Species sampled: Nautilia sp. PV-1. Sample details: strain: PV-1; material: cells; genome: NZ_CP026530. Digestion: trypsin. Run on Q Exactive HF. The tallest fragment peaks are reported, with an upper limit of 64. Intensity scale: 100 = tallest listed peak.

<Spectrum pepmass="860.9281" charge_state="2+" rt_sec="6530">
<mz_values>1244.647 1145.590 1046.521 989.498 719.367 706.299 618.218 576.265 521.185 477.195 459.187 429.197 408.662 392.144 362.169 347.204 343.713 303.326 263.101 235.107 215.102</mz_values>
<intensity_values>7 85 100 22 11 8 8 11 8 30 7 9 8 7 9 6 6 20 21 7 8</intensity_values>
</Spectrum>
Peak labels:
- 347.204: y3 +ATR
- 719.367: y7
- 989.498: y10 +GNV
- 1046.521: y11 +G
- 1145.590: y12 +V
- 1244.647: y13 +V
- 263.101: b2 +FD
- 362.169: b3 +V
- 477.195: b4 +D
- 576.265: b5 +V
- 459.187: b4-H2O
- 235.107: a2
- 215.102: internal-DV
- 429.197: internal-DVDV
Rank 1: FDVDVVGGNVATAEATR, probability 99%
Elemental formula: C73H117N21O27
Mass error: -0.7 ppm
Explained intensity: 84%
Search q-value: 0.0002
Neutral mass: 1719.842 Da
Stretches of unproven order: F1-D2, G8-V10, A11-E14, A15-R17